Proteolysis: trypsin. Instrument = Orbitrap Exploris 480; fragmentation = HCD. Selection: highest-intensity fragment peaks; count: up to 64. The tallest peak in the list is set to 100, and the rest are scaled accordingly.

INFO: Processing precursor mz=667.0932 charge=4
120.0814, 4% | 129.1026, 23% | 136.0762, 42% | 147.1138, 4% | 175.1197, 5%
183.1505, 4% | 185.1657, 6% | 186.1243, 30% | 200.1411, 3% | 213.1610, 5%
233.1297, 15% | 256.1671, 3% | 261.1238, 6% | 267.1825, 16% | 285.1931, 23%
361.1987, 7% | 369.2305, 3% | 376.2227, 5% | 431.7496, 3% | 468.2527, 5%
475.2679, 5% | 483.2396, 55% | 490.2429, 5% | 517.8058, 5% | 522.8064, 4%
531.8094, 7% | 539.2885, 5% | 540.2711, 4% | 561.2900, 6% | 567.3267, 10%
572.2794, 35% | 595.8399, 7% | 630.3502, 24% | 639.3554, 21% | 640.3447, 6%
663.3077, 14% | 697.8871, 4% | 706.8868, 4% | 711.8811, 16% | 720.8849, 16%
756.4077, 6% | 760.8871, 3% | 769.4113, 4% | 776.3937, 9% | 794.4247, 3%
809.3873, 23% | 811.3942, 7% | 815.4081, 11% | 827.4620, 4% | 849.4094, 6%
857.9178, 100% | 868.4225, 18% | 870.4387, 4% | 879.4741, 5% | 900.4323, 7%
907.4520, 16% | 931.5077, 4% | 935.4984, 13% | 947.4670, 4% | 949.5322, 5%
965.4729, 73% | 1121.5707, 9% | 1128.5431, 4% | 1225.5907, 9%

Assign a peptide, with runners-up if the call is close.
GKGHVVNLGSIAGSYPYPGGNTYGATK (prob. 99%)

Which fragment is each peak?
147.1138 = y1 +K, 376.2227 = y4 +GAT, 539.2885 = y5 +Y, 640.3447 = y6 +T, 811.3942 = y8 +GN, 868.4225 = y9 +G, 965.4729 = y10 +P, 483.2396 = y10^2, 1128.5431 = y11 +Y, 1225.5907 = y12 +P, 186.1243 = b2 +GK, 431.7496 = b9^2, 949.5322 = b10 +S, 475.2679 = b10^2, 531.8094 = b11^2 +I, 567.3267 = b12^2 +A, 595.8399 = b13^2 +G, 639.3554 = b14^2 +S, 720.8849 = b15^2 +Y, 769.4113 = b16^2 +P, 129.1026 = y1-H2O, 947.4670 = y10-H2O, 931.5077 = b10-H2O, 522.8064 = b11-H2O^2, 630.3502 = b14-H2O^2, 711.8811 = b15-H2O^2, 233.1297 = internal-YP-CO, 261.1238 = internal-YP, 136.0762 = imm. Y

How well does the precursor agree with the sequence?
Error in ppm: +5.3 (calculated m/z 667.0897).